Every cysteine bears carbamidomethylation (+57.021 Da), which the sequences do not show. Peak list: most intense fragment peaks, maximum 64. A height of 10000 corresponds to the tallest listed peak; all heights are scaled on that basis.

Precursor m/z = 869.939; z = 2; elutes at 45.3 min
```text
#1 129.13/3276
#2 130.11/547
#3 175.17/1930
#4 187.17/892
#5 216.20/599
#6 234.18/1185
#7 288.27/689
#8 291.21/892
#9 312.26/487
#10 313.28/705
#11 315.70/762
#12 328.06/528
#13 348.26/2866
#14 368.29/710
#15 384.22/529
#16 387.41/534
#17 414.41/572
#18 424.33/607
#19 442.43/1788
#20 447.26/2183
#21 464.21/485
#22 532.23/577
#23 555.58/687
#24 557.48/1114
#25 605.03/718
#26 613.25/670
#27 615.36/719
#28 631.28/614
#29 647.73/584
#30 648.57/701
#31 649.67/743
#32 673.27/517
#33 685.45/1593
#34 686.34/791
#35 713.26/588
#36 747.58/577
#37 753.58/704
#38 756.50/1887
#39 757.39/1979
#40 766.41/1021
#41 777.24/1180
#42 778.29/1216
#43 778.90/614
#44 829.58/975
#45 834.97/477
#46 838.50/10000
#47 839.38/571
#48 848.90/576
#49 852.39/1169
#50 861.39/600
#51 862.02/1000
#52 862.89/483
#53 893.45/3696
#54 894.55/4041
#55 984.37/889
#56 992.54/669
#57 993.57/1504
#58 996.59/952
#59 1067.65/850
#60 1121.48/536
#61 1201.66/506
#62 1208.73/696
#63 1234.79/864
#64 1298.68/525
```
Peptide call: ADEESSQVHAQGLVIR
Assignment confidence: firm, 99%
Theoretical neutral mass: 1737.8646 Da
Intensity explained: 24%
Cleavages seen: 10 of 15
Precursor neutral mass: 1737.863 Da
Fragment annotation:
175.17: y1
187.17: b2
288.27: y2
387.41: y3
447.26: y8(2+)
532.23: b5
557.48: y5
685.45: y6
686.34: y6 iso1
756.50: y7
777.24: y14(2+)
893.45: y8
992.54: y9

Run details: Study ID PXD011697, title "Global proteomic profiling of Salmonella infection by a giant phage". The sample was taken from Salmonella phage SPN3US. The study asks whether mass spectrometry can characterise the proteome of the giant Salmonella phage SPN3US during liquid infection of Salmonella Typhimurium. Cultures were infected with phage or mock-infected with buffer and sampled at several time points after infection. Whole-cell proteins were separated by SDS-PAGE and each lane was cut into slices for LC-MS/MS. Sample conditions: material: cells; medium: M9CA medium with glucose. The protease used was trypsin. The mass spectrometer was Orbitrap Fusion Lumos. Fragment m/z values are accurate only to about 0.5.